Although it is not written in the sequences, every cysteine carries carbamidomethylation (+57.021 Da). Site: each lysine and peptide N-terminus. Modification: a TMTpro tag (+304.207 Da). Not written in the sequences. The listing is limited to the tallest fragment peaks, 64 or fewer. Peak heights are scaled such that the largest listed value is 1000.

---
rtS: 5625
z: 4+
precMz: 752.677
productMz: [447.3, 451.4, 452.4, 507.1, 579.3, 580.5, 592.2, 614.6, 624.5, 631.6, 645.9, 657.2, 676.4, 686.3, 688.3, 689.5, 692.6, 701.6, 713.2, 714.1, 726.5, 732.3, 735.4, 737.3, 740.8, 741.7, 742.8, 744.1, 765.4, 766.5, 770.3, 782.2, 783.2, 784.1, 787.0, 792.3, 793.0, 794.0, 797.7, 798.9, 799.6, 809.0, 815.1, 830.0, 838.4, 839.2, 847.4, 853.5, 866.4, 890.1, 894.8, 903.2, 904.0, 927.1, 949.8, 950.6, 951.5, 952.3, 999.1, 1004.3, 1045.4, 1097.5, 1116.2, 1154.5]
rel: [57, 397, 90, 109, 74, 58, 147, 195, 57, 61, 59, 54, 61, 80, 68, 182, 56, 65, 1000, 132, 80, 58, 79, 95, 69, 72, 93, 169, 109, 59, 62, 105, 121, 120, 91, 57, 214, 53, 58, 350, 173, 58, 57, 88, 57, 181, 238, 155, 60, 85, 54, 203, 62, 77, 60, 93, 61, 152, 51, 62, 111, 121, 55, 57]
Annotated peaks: [(451.4, "y1"), (614.6, "y2"), (701.6, "y3"), (744.1, "y10++"), (713.2, "b7++"), (890.1, "b10++"), (1004.3, "b12++"), (1097.5, "b14++"), (452.4, "y1 isotope")]
Rank 1: ALEQFVKPEQLDGENSYK
Confidence: 95%
Modified residues: only the fixed ones | Monoisotopic mass: 3006.6484 Da | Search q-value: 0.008 | Protein: Ubiquitin carboxyl-terminal hydrolase 42 (USP42, Q9H9J4) | Position in protein: 273-290 | Taxon: Homo sapiens | Observed mass: 3006.679 Da

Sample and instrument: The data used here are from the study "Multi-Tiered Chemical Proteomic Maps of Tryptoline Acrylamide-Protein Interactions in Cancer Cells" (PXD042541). Taxonomy: Homo sapiens. Sample details: strain: Ramos; material: cells. Enzymatic digestion was performed using trypsin. Fragmented using CID. Fragment masses are of low resolution, good to about 0.5 m/z.